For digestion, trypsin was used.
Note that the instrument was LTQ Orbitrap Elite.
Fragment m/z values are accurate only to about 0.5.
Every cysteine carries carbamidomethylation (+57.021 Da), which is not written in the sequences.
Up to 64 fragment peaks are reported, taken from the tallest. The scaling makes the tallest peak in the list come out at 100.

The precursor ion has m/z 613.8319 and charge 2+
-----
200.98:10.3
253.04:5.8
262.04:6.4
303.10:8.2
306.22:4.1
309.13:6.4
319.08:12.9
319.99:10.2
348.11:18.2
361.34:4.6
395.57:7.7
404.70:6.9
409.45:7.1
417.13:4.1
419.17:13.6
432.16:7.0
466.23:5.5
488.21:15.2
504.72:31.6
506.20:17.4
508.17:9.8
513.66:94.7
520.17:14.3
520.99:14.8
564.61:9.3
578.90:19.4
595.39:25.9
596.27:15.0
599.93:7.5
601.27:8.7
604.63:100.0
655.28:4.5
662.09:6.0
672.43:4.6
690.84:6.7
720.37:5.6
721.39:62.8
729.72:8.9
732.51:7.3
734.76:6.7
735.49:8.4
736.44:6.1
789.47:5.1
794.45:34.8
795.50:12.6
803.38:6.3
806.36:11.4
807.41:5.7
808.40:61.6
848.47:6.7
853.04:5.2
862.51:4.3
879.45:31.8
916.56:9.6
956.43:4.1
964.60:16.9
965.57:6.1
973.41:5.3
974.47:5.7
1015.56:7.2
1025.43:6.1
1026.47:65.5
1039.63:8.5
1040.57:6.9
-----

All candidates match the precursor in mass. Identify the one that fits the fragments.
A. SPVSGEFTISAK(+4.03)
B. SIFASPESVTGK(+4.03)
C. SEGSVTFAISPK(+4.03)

Option B.

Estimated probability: 0.99
Peak labels: 309.13 -> y3, 721.39 -> y7, 361.34 -> y7(2+), 808.40 -> y8, 404.70 -> y8(2+), 879.45 -> y9, 1026.47 -> y10, 513.66 -> y10(2+), 200.98 -> b2, 348.11 -> b3, 419.17 -> b4, 506.20 -> b5, 504.72 -> y10-H2O(2+), 488.21 -> b5-H2O, 604.63 -> p-H2O(2+)